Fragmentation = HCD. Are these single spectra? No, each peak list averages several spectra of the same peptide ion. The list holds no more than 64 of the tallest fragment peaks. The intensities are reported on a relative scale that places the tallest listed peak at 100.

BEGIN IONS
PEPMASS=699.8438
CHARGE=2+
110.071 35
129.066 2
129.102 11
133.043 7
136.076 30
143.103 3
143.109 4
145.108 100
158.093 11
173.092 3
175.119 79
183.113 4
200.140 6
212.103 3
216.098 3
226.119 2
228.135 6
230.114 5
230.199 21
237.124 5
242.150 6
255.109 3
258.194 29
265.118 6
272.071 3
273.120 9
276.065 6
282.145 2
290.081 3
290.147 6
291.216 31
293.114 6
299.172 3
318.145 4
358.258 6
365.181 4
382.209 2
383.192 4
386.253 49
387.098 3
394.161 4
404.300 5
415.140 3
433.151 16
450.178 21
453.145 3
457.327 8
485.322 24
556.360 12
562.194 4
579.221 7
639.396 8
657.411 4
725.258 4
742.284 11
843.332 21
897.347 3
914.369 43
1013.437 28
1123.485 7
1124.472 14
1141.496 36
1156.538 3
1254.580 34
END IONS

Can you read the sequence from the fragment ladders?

The precursor ion at m/z 699.8438 carries charge 2+, so its neutral mass is 1397.673 Da.

y ladder as read from the C-terminus, with water plus a proton (19.018) as the base:
y1 175.119: +156.101 = R
y2 290.147: +115.028 = D
y? 450.178: +160.031 = a gap that may be C + G (this step gives no order)
y? 579.221: +129.043 = E
y? 742.284: +163.063 = Y
y? 843.332: +101.048 = T
y? 914.369: +71.037 = A
y? 1013.437: +99.068 = V
y? 1141.496: +128.059 = Q
From the final y ion to the full peptide (MH+): 257.18 = L/I with the terminal +144.10

b series, N-terminal end first, starting from the mass of a proton (1.007):
b1 258.194: +257.187 = L/I with the terminal +144.10
b2 386.253: +128.059 = Q
b3 485.322: +99.069 = V
b4 556.360: +71.038 = A
b5 657.411: +101.051 = T

The steps fix [+144.1021]-LQVATYE{160.031}DR, where a mass stands for residues that they leave open. L is written for L/I.

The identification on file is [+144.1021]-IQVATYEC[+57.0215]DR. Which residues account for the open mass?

C[+57.0215] accounts for the 160.031 gap (calc. 160.031).
Total: 1397.673 Da calculated, 1397.673 Da from the precursor.

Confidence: confident
Peaks accounted for:
133.043  imm. C(cam)
136.076  imm. Y
145.108  intact tag
158.093  y(1)-NH3
173.092  AT internal
175.119  y(1)
200.140  QV-CO internal
228.135  QV internal
230.199  a(1)
237.124  TY-CO internal
258.194  b(1)
265.118  TY internal
272.071  EC[+57.0215]-H2O internal
273.120  y(2)-NH3
276.065  C[+57.0215]D internal
290.081  EC[+57.0215] internal
290.147  y(2)
293.114  YE internal
299.172  QVA internal
358.258  a(2)
386.253  b(2)
394.161  TYE internal
433.151  y(3)-NH3
450.178  y(3)
453.145  YEC[+57.0215] internal
457.327  a(3)
485.322  b(3)
556.360  b(4)
562.194  y(4)-NH3
579.221  y(4)
639.396  b(5)-H2O
657.411  b(5)
725.258  y(5)-NH3
742.284  y(5)
843.332  y(6)
897.347  y(7)-NH3
914.369  y(7)
1013.437  y(8)
1123.485  y(9)-H2O
1124.472  y(9)-NH3
1141.496  y(9)